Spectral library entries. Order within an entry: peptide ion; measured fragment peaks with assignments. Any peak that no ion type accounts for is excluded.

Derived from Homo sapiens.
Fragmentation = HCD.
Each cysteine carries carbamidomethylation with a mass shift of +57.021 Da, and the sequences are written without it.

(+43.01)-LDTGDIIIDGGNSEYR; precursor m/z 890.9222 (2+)
129.102	239	a1+
136.076	114	imm. Y
157.097	170	b1+
175.119	168	y1+
189.087	116	internal DT-CO
201.124	74	internal DI-CO
217.082	183	internal DT
229.118	61	internal DI
256.094	101	internal DTG-H2O
272.124	267	b2+
274.103	434	internal DTG
316.128	62	internal GGNS
338.182	391	y2+
343.163	129	internal IDGG
345.179	71	a3+
373.172	248	b3+
387.186	136	internal TGDI
389.130	706	internal DTGD
412.184	124	b4-H2O+
430.196	78	b4+
527.210	300	b5-H2O+
536.249	74	y4-H2O+
545.219	425	b5+
658.304	147	b6+
668.305	62	y5+
725.328	78	y6+
782.342	999	y7+
897.370	602	y8+
1010.453	929	y9+
1123.537	833	y10+
1236.621	158	y11+
Posterior probability: 99%